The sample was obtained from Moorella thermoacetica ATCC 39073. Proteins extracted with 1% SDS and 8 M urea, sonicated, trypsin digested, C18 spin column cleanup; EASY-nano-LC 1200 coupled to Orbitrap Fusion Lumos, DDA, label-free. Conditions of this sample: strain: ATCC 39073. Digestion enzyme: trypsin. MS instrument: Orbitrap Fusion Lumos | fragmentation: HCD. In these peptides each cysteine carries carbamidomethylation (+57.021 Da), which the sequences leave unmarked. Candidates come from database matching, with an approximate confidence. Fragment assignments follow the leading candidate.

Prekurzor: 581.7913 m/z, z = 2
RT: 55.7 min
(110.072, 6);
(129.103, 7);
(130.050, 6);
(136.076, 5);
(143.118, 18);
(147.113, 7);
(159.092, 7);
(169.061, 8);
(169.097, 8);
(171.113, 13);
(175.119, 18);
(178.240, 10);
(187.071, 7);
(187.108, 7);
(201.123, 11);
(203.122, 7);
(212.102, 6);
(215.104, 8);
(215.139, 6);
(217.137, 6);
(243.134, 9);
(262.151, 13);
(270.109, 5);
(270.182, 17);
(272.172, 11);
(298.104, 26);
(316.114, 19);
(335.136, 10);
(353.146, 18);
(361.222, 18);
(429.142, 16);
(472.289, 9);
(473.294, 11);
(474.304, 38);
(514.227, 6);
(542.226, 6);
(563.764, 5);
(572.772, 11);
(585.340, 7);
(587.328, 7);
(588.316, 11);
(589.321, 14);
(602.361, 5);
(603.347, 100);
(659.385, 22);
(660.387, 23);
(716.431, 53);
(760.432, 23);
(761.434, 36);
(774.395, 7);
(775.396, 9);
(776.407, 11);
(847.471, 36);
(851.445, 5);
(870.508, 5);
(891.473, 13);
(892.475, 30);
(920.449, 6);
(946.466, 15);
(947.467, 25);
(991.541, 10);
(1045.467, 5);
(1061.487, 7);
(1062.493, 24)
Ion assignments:
* 175.119 = y1 +R
* 262.151 = y2 +S
* 361.222 = y3 +V
* 474.304 = y4 +I
* 603.347 = y5 +E
* 716.431 = y6 +I
* 847.471 = y7 +M
* 187.071 = b2 +EG
* 316.114 = b3 +E
* 585.340 = y5-H2O
* 169.061 = b2-H2O
* 298.104 = b3-H2O
* 429.142 = b4-H2O
* 542.226 = b5-H2O
Likeliest peptide: EGEMIEIVSR
ID confidence: firm
Competing matches: n/a
Modifications: none | Chemical formula: C48H83N13O18S | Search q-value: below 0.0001 | Stretches of unproven order: E1-G2
Likely also present: GIVMTGGGSLIR (2+, m/z 580.83): b2 171.113, b3 270.182, y6 602.361, y7 659.385, y8 760.432, y9 891.473